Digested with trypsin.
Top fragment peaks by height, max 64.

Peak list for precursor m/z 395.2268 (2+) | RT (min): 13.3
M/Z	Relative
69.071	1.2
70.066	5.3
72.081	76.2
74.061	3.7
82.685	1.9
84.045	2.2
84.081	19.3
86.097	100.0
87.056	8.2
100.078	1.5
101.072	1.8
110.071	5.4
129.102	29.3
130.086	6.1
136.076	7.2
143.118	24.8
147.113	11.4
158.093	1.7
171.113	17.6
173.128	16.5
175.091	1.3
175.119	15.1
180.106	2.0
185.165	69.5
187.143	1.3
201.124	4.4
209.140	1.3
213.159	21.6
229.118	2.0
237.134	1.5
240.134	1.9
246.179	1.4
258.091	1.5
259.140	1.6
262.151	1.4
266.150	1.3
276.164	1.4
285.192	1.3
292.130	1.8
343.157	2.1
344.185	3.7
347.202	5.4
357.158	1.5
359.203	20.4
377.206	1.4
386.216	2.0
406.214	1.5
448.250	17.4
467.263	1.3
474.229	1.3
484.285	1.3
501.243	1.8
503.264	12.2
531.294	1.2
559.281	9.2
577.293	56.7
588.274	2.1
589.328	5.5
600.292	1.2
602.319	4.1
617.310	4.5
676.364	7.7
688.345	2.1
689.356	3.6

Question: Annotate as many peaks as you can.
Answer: 175.12 (y(1)) | 276.16 (y(2)) | 347.20 (y(3)) | 448.25 (y(4)) | 577.29 (y(5)) | 676.36 (y(6)) | 213.16 (b(2)) | 158.09 (y(1)-17) | 259.14 (y(2)-17) | 559.28 (y(5)-18) | 185.17 (a(2)) | 386.22 (parent-18^2+) | 201.12 (int VE-28) | 229.12 (int VE) | 72.08 (immonium V) | 74.06 (immonium T) | 84.05 (immonium E-18) | 86.10 (immonium L/I)

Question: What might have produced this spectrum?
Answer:
1. IVETATR - high, 99%
Further peaks fit a co-eluting peptide: VANPC[Carbamidomethyl]VK/2 at m/z 394.21, with 147.11 (y(1)) | 171.11 (b(2)) | 246.18 (y(2)) | 406.21 (y(3)) | 503.26 (y(4)) | 617.31 (y(5)) | 688.35 (y(6))